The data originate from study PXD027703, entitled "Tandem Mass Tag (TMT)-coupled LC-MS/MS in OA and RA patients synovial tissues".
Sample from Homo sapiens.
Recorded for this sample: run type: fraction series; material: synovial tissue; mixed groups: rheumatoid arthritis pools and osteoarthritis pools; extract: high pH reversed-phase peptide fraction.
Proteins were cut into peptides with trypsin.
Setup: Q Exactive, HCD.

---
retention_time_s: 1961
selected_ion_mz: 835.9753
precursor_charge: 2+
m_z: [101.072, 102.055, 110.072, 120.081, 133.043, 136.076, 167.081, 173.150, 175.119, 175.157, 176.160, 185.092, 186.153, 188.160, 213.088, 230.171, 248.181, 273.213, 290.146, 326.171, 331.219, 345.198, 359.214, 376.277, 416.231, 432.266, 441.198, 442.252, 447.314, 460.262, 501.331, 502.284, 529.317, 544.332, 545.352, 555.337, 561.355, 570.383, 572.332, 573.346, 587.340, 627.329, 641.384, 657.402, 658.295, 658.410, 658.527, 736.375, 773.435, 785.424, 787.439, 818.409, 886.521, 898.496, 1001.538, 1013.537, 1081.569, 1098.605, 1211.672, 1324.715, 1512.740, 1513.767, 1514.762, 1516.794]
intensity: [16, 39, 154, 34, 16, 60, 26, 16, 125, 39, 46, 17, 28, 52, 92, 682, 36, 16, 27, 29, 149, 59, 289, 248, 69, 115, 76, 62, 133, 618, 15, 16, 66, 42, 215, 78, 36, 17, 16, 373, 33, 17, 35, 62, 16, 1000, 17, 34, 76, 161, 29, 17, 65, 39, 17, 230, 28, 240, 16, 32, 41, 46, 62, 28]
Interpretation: (+229.16)-ETIPDIDPNAK(+229.16) 99%
Mods: a TMT 6/10/11-plex tag on the N-terminus and a TMT 6/10/11-plex tag on K11; Theoretical neutral mass: 1669.9292 Da; Precursor mass error: +4.1 ppm; Share of listed intensity explained: 78%; Bonds covered: 9 of 10; Protein: Coatomer subunit alpha (COPA, P53621); Order not fixed by the main ion series: P4-D5
Peak annotations: immonium E (102.055), PD-CO internal (185.092), PD internal (213.088), tag ion (230.171), IPD internal (326.171), a1 (331.219), b1 (359.214), y1 (376.277), a2 (432.266), PDID internal (441.198), b2-H2O (442.252), y2 (447.314), b2 (460.262), y3-NH3 (544.332), a3 (545.352), b3-H2O (555.337), y3 (561.355), b3 (573.346), y4-NH3 (641.384), y4 (658.410), y5 (773.435), b5 (785.424), y6 (886.521), b7 (1013.537), y8-NH3 (1081.569), y8 (1098.605)